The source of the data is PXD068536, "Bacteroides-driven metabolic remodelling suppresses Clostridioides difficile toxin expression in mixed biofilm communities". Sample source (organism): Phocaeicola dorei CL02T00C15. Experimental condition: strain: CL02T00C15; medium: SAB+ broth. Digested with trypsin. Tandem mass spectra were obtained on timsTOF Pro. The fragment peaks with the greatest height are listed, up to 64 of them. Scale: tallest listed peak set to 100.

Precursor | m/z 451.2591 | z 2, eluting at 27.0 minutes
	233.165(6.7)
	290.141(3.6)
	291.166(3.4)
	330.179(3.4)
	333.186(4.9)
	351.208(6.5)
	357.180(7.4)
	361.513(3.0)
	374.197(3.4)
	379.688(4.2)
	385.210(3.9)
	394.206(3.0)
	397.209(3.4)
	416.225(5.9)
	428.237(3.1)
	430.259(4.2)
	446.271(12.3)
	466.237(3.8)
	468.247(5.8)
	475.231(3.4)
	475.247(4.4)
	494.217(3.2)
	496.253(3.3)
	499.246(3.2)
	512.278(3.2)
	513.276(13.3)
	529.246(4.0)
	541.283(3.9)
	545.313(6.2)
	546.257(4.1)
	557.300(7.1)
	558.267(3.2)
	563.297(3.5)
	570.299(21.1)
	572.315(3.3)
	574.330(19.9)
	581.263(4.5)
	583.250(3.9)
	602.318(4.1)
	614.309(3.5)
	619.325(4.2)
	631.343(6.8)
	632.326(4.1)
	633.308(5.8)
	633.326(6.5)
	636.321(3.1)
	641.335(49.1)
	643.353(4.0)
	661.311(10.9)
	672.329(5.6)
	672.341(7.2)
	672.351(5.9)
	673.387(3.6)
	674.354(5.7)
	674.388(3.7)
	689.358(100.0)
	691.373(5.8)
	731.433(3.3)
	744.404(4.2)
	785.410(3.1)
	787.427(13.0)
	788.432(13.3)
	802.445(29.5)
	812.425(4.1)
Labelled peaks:
mz,ion
689.36,y6
802.45,y7
574.33,y5
446.27,y4
557.30,y5-NH3
672.33,y6-NH3
333.19,y3
785.41,y7-NH3
Sequences that fit: {"VLDQIASR": "very high, 99%"}
Modifications: none | Formula: C38H68N12O13 | Matched intensity: 35% | Bond coverage: 5 of 7 | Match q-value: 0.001 | From protein: 1-(5-phosphoribosyl)-5-[(5-phosphoribosylamino)methylideneamino] imidazole-4-carboxamide isomerase (hisA, A0A5C6KTE9) | Measured neutral mass: 900.504 Da | Order not fixed by the main ion series: A6-R8